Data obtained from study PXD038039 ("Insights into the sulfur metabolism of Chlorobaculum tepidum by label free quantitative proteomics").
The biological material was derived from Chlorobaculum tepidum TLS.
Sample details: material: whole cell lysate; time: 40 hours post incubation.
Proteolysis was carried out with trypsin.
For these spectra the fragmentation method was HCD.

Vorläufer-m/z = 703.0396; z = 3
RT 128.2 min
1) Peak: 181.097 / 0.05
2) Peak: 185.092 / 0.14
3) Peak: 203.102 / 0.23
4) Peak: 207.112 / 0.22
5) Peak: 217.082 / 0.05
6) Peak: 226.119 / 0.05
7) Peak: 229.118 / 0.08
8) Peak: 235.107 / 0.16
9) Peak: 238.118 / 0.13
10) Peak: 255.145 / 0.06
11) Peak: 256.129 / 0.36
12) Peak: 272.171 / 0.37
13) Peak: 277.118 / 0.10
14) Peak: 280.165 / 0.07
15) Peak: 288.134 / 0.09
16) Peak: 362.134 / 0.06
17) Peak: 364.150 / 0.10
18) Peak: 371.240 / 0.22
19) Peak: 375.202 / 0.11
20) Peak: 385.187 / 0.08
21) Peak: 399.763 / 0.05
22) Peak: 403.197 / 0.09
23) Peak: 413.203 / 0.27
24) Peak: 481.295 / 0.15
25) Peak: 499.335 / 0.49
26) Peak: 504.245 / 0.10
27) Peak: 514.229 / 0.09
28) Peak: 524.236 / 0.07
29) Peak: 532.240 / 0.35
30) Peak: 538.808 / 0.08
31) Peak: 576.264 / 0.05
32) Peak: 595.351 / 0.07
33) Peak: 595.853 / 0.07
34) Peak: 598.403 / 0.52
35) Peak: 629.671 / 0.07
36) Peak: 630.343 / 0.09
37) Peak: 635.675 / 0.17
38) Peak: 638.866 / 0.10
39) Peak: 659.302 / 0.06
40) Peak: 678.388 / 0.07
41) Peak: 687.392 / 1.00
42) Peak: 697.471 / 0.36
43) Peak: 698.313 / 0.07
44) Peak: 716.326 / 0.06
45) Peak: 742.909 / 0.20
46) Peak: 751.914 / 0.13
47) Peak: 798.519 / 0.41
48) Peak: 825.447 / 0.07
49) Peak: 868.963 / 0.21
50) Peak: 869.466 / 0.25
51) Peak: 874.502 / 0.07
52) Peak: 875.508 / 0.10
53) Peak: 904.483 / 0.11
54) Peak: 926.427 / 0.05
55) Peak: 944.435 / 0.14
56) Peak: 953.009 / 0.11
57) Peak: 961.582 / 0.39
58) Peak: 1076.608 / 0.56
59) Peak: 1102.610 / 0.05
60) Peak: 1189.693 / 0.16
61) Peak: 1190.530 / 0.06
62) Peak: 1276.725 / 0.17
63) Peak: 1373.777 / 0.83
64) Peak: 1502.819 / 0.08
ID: TTPASFEPSIDYTVVKVPR
How sure: 99%
Mods: none
Formula: C96H151N23O30
Calculated mass: 2106.0997 Da
Precursor mass error: -1.3 ppm
Backbone bonds with an ion: 16 of 18
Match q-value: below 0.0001
Protein match: Carbamoyl-phosphate synthase, medium subunit (carB1, Q8KBW0)
Residues: 342-360
Residues the ladder does not order: P18-R19
Labelled peaks:
185.09,b2-H2O
203.10,b2
207.11,internal SF-CO
229.12,internal ID
235.11,internal SF
238.12,internal PAS-H2O
255.15,y2-NH3
256.13,internal PAS
272.17,y2
277.12,internal FE
364.15,internal SFE
371.24,y3
399.76,y7 2+
403.20,internal PASF
413.20,internal PSID
481.30,y8 2+
499.34,y4
532.24,internal PASFE
538.81,y9 2+
576.26,internal PSIDY
595.35,y10 2+
595.85,y10 2+ 13C
598.40,y5
635.68,y17 3+
638.87,y11 2+
678.39,y12-H2O 2+
687.39,y12 2+
697.47,y6
716.33,b7-H2O
742.91,y13-H2O 2+
751.91,y13 2+
798.52,y7
825.45,y14 2+
868.96,y15 2+
869.47,y15 2+ 13C
904.48,y16 2+
953.01,y17 2+
961.58,y8
1076.61,y9
1189.69,y10
1276.73,y11
1373.78,y12
1502.82,y13